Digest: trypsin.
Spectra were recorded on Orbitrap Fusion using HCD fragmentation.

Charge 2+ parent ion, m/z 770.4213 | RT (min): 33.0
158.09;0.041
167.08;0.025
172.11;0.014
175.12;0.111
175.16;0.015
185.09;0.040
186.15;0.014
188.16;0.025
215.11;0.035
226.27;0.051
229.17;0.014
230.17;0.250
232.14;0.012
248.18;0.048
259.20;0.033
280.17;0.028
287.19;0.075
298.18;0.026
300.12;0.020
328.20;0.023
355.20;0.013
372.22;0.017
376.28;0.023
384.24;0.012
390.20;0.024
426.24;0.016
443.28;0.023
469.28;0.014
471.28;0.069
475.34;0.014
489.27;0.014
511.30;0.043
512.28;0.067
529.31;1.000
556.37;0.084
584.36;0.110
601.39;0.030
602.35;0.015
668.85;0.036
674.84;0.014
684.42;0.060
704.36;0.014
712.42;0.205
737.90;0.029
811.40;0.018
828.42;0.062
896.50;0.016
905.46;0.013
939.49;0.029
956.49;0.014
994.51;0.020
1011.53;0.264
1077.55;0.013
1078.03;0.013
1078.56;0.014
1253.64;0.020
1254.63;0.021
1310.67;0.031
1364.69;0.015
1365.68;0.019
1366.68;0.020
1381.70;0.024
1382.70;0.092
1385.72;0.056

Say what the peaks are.
175.12 (y(1)) | 232.14 (y(2)) | 529.31 (y(5)) | 828.42 (y(8)) | 956.49 (y(9)) | 1253.64 (y(12)) | 287.19 (b(1)) | 384.24 (b(2)) | 471.28 (b(3)) | 584.36 (b(4)) | 712.42 (b(5)) | 896.50 (b(7)) | 1011.53 (b(8)) | 158.09 (y(1)-NH3) | 215.11 (y(2)-NH3) | 328.20 (y(3)-NH3) | 511.30 (y(5)-H2O) | 512.28 (y(5)-NH3) | 811.40 (y(8)-NH3) | 994.51 (b(8)-NH3) | 259.20 (a(1)) | 443.28 (a(3)) | 556.37 (a(4)) | 684.42 (a(5)) | 167.08 (internal PS-H2O) | 185.09 (internal PS) | 280.17 (internal PSL-H2O) | 298.18 (internal PSL) | 300.12 (internal PSD) | 355.20 (internal PSLG) | 426.24 (internal PSLQ) | 230.17 (cleaved tag)

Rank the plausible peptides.
1) [TMT6plex]-GPSLQPSDPSLGR | almost certain, 99%

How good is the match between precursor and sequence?
The mass error is +1.6 ppm, as the calculated m/z is 770.4201.

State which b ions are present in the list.
b1, b2, b3, b4, b5, b7 and b8.